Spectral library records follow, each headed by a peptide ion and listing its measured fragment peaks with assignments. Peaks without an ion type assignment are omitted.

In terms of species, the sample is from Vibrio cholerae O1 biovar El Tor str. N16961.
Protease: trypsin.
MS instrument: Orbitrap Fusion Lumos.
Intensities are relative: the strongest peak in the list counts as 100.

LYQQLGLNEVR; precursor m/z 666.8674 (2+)
101.071 : 22 "immonium Q"
102.055 : 6 "immonium E"
136.076 : 45 "immonium Y"
143.118 : 4 "internal-LG-CO"
171.112 : 4 "internal-LG"
175.119 : 19 "y(1)"
201.124 : 15 "internal-EV-CO"
229.119 : 4 "internal-EV"
242.151 : 3 "internal-QL"
244.093 : 12 "internal-NE"
249.160 : 43 "a(2)"
257.125 : 16 "internal-QQ"
274.187 : 18 "y(2)"
277.155 : 13 "b(2)"
292.129 : 13 "internal-YQ"
370.208 : 4 "internal-QQL"
403.230 : 5 "y(3)"
405.214 : 13 "b(3)"
420.186 : 7 "internal-YQQ"
500.248 : 4 "y(4)-NH3"
517.273 : 22 "y(4)"
519.788 : 24 "y(9)-H2O²⁺"
533.267 : 6 "b(4)"
630.358 : 13 "y(5)"
670.351 : 4 "y(6)-NH3"
687.379 : 100 "y(6)"
800.464 : 58 "y(7)"
910.507 : 4 "y(8)-H2O"
928.521 : 52 "y(8)"
1038.573 : 4 "y(9)-H2O"
1039.550 : 16 "y(9)-NH3"
1056.580 : 33 "y(9)"
Chance of being right: 0.99

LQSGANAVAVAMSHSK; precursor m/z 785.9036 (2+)
101.071 : 8 "immonium Q"
110.072 : 28 "immonium H"
129.103 : 45 "y(1)-H2O"
130.086 : 17 "y(1)-NH3"
147.112 : 24 "y(1)"
225.123 : 36 "b(2)-NH3"
234.144 : 11 "y(2)"
242.150 : 64 "b(2)"
285.154 : 11 "internal-NAV"
311.171 : 13 "b(3)-H2O"
329.182 : 13 "b(3)"
344.157 : 9 "internal-QSGA"
371.204 : 20 "y(3)"
458.238 : 27 "y(4)"
554.263 : 10 "b(6)-NH3"
571.278 : 11 "b(6)"
589.277 : 27 "y(5)"
642.322 : 8 "b(7)"
660.313 : 56 "y(6)"
759.381 : 31 "y(7)"
830.424 : 87 "y(8)"
929.494 : 59 "y(9)"
1000.526 : 38 "y(10)"
1114.565 : 36 "y(11)"
1242.622 : 21 "y(13)"
1329.660 : 100 "y(14)"
Chance of being right: 0.99